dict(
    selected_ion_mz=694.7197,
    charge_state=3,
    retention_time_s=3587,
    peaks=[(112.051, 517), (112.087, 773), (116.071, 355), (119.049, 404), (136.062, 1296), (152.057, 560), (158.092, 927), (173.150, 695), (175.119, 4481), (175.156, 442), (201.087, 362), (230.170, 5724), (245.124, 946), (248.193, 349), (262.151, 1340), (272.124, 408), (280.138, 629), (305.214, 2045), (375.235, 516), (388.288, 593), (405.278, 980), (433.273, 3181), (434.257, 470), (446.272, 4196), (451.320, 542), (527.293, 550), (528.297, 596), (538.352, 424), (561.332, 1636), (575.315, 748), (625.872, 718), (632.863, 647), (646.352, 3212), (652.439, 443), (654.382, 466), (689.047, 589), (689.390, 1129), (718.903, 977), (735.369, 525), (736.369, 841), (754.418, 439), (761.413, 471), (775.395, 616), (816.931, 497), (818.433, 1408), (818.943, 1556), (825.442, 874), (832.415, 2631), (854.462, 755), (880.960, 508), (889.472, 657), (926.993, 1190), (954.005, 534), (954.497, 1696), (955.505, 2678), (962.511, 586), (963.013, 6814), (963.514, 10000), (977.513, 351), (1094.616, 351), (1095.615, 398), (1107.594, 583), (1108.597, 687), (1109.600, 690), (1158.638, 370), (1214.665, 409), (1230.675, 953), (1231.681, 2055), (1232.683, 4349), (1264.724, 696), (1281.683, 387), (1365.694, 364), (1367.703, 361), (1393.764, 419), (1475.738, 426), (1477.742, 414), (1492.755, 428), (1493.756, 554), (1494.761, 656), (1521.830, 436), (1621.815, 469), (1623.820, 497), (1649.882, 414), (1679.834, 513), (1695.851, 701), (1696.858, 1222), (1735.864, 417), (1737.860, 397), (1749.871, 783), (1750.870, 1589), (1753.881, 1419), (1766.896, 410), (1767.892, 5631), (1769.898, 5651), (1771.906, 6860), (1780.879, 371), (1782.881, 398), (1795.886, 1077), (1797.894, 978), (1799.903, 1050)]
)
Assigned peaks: 175.119 = y1 +R, 262.151 = y2 +S, 375.235 = y3 +L, 446.272 = y4 +A, 575.315 = y5 +E, 646.352 = y6 +A, 775.395 = y7 +E, 832.415 = y8 +G, 1264.724 = y9 +K[+304.2071], 632.863 = y9++, 1393.764 = y10 +E, 1521.830 = y11 +Q, 761.413 = y11++, 1649.882 = y12 +Q, 825.442 = y12++, 433.273 = b1 +[+304.2071]-Q, 561.332 = b2 +Q, 689.390 = b3 +Q, 818.433 = b4 +E, 625.872 = b5++ +K[+304.2071], 654.382 = b6++ +G, 718.903 = b7++ +E, 754.418 = b8++ +A, 818.943 = b9++ +E, 854.462 = b10++ +A, 158.092 = y1-NH3, 245.124 = y2-NH3, 816.931 = y12-NH3++, 405.278 = a1, 689.047 = p-NH3+++, 272.124 = int AEA, 112.087 = imm R-NH3, 305.214 = whole tag
Sequence: [+304.2071]-QQQEK[+304.2071]GEAEALSR
Conf.: very high
Also possible: none
Modifications: a TMTpro tag on the N-terminus and a TMTpro tag on K5; Elemental formula: C75[13C]14H150N22[15N]4O30; Theoretical neutral mass: 2081.1362 Da; Error: +0.5 ppm; Explained intensity: 32%; Source protein: Partner of Y14 and mago (PYM1, Q9BRP8); Protein positions: 99-111; Protein's organism: Homo sapiens; Precursor neutral mass: 2081.137 Da; Stretches of unproven order: none

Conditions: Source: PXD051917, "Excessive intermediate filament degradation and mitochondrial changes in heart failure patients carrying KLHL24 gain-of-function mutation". The analysed material came from Homo sapiens. enzyme=trypsin. Peptides were fragmented with HCD and the spectra were recorded on Orbitrap Exploris 480.